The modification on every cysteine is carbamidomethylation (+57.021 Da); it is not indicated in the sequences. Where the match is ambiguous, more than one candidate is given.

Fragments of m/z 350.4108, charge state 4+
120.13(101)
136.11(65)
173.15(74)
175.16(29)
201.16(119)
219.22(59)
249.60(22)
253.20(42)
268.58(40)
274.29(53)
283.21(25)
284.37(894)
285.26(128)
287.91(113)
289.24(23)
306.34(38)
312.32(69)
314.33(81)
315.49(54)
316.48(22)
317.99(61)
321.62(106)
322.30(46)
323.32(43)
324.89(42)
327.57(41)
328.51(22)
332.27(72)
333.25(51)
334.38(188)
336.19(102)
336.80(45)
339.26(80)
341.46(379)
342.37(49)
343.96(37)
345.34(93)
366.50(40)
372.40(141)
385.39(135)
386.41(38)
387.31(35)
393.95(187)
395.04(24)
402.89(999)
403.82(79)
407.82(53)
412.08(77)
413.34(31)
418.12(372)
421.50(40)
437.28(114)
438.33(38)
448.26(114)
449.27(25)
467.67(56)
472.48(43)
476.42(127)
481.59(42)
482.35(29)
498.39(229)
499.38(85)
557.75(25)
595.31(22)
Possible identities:
1) FHYFDDHYVR: 0.99
PTMs: none | Calculated mass: 1397.6153 Da | Bond coverage: 9 of 9
Fragment assignments:
- 402.89: y6++
- 418.12: y9+++
- 393.95: y6-H2O++
- 372.40: y8+++
- 476.42: y7++
- 437.28: y3+
- 448.26: b3+
- 287.91: y4++
- 321.62: b7+++
- 120.13: immonium F
- 345.34: y5++
- 136.11: immonium Y
- 274.29: y2+
- 438.33: y3+ iso1
- 175.16: y1+
- 449.27: b3+ iso1
- 595.31: b4+

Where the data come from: The specimen is from Magallana gigas. Recorded for this sample: material: gill mitochondria; extract: phosphoprotein-enriched mitochondrial proteins. Digestion enzyme: trypsin. Precursors were fragmented using CID. Fragment m/z values are accurate only to about 0.5.